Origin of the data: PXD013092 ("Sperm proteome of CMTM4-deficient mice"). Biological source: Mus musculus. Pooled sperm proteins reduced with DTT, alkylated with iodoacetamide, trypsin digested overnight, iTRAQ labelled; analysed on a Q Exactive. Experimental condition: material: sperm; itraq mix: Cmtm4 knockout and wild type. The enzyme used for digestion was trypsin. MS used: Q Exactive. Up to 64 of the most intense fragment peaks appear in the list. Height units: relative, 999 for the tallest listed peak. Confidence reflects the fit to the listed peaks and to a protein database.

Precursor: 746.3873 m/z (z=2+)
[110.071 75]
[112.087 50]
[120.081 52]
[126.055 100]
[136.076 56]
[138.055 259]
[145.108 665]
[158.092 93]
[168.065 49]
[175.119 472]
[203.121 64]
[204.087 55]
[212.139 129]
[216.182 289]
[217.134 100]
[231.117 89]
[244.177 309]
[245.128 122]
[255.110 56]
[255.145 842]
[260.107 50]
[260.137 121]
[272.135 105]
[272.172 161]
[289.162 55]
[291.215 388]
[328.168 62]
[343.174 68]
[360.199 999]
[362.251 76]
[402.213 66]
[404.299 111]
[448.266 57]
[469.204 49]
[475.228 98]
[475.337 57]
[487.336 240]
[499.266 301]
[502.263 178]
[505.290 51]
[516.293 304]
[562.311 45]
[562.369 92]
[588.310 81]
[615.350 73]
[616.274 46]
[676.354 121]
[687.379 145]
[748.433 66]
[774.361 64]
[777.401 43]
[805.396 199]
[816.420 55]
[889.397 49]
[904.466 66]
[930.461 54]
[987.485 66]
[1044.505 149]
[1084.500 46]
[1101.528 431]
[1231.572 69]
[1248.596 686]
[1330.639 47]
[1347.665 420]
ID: [+144.1021]-VFGGGNEVLDANR
Conf.: 99%
Mods: an iTRAQ 4-plex tag on the N-terminus
Molecular formula: C61[13C]3H102N19[15N]O21
Theoretical neutral mass: 1490.7599 Da
Explained intensity: 53%
Order taken from the database: none
Peak labels: Imm-R-NH3 at 112.087 | Imm-F at 120.081 | intact tag at 145.108 | y1-NH3 at 158.092 | y1 at 175.119 | a1 at 216.182 | b1 at 244.177 | y2-NH3 at 272.135 | y2 at 289.162 | y3-NH3 at 343.174 | y3 at 360.199 | b3 at 448.266 | y4 at 475.228 | b4 at 505.290 | b5 at 562.311 | y5 at 588.310 | b6 at 676.354 | y6 at 687.379 | a7 at 777.401 | b7 at 805.396 | y7 at 816.420 | b8 at 904.466 | y8 at 930.461 | y9 at 987.485 | y10 at 1044.505 | y11-NH3 at 1084.500 | y11 at 1101.528 | y12-NH3 at 1231.572 | y12 at 1248.596